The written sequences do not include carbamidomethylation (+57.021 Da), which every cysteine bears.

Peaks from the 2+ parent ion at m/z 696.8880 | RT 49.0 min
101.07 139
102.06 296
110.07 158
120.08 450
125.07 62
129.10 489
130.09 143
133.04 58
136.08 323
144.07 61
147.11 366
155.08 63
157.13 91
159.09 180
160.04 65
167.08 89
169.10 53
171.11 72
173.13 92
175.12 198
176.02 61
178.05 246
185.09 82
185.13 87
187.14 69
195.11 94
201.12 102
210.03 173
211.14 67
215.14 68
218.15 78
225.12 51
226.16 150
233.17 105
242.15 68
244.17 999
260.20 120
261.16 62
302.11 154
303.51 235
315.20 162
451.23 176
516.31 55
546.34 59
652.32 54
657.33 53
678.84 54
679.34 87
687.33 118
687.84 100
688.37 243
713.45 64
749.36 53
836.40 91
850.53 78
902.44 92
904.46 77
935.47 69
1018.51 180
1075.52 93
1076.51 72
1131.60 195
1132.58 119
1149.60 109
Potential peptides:
- WDIQHGVVTIPK	near certain
Modifications: none | Chemical formula: C65H101N17O17 | Calculated monoisotopic mass: 1391.7561 Da | Precursor error: +3.8 ppm | Intensity explained: 44% | Backbone bonds with an ion: 7 of 11 | From protein: Aldo/keto reductase (KB449_10050, A0ABT6TF31) | Protein positions: 220-231 | Observed mass: 1391.761 Da
Matched peaks:
147.11	y1
244.17	y2
713.45	y7
850.53	y8
546.34	y10++
302.11	b2
836.40	b7
935.47	b8
1149.60	b10
129.10	y1-H2O
130.09	y1-NH3
226.16	y2-H2O
1018.51	b9-H2O
1131.60	b10-H2O
1132.58	b10-NH3
688.37	precursor-NH3++
101.07	immonium Q
110.07	immonium H
159.09	immonium W

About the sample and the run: Sample from Cohnella sp. Sample conditions: strain: 56 VKM B-36720; genome: JAZDQE000000000; material: culture supernatant (secretome); extract: in-gel tryptic digest. The peptides come from proteins digested with trypsin. Setup: Q Exactive HF, HCD.